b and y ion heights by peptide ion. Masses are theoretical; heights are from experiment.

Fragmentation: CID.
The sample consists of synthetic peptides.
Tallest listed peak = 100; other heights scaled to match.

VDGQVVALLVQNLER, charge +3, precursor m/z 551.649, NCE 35
175.119;8 y1
209.126;1 y3++
215.103;6 b2
266.148;2 y4++
272.124;1 b3
304.162;27 y2
330.177;12 y5++
379.711;29 y6++
400.183;5 b4
417.246;19 y3
436.253;18 y7++
492.795;24 y8++
499.251;18 b5
528.314;38 y9++
531.289;77 y4
577.848;10 y10++
598.320;31 b6
627.382;3 y11++
659.347;100 y5
669.357;23 b7
691.412;2 y12++
719.922;11 y13++
758.416;62 y6
777.436;5 y14++
782.441;67 b8
871.500;11 y7
895.525;66 b9
984.584;2 y8
994.593;12 b10
1055.621;1 y9
1122.652;1 b11
1154.689;1 y10
1236.695;4 b12
1349.779;1 b13

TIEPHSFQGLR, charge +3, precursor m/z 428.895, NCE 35
173.116;1 y3++
175.119;1 y1
215.139;16 b2
237.145;1 y4++
288.203;1 y2
289.650;1 b5++
310.679;1 y5++
333.166;2 b6++
344.182;4 b3
345.224;2 y3
354.195;1 y6++
422.725;15 y7++
441.234;1 b4
471.251;35 y8++
473.283;2 y4
499.241;1 b9++
535.773;100 y9++
555.783;1 b10++
578.293;1 b5
592.315;10 y10++
620.352;1 y5
665.325;1 b6
707.383;3 y6
812.394;1 b7
844.442;1 y7
940.452;1 b8
941.495;1 y8

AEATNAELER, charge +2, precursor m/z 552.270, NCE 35
175.119;7 y1
201.087;34 b2
272.124;24 b3
304.162;17 y2
309.166;1 y5++
366.188;2 y6++
373.172;15 b4
416.712;2 y7++
417.246;31 y3
452.230;53 y8++
487.215;13 b5
516.751;7 y9++
546.288;35 y4
558.252;2 b6
617.325;50 y5
687.294;9 b7
731.368;54 y6
800.378;8 b8
832.416;52 y7
903.453;100 y8
929.421;10 b9
1032.496;1 y9

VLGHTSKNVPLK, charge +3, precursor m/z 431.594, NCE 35
147.113;1 y1
179.128;1 y3++
204.124;1 b4++
213.160;6 b2
254.648;1 b5++
260.197;1 y2
270.181;1 b3
298.164;1 b6++
349.732;1 y6++
357.250;2 y3
362.211;1 b7++
393.248;1 y7++
407.240;1 b4
419.233;1 b8++
443.771;1 y8++
456.318;1 y4
468.767;1 b9++
508.288;1 b5
512.301;2 y9++
517.293;1 b10++
540.812;100 y10++
570.361;2 y5
573.835;4 b11++
595.320;1 b6
597.354;23 y11++
698.456;1 y6
723.415;1 b7
785.488;1 y7
837.458;1 b8
886.536;1 y8
936.526;1 b9
1033.579;1 b10

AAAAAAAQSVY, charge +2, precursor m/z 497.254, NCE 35
143.081;1 b2
182.081;100 y1
214.119;3 b3
281.150;6 y2
285.156;9 b4
356.193;19 b5
368.182;18 y3
427.230;54 b6
496.240;1 y4
567.277;49 y5
626.326;28 b8
638.314;23 y6
709.352;22 y7
713.358;8 b9
780.389;5 y8
812.426;89 b10
851.426;1 y9

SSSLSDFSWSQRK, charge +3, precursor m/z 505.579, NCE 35
147.113;1 y1
152.111;1 y2++
175.071;9 b2
216.140;1 y3++
259.656;1 y4++
262.103;1 b3
303.214;2 y2
352.696;1 y5++
375.187;2 b4
396.212;1 y6++
431.272;1 y3
462.219;1 b5
469.746;9 y7++
518.305;1 y4
527.259;8 y8++
570.775;22 y9++
577.246;1 b6
627.317;30 y10++
670.833;100 y11++
684.813;1 b12++
704.384;1 y5
714.349;11 y12++
724.315;1 b7
791.416;1 y6
938.484;1 y7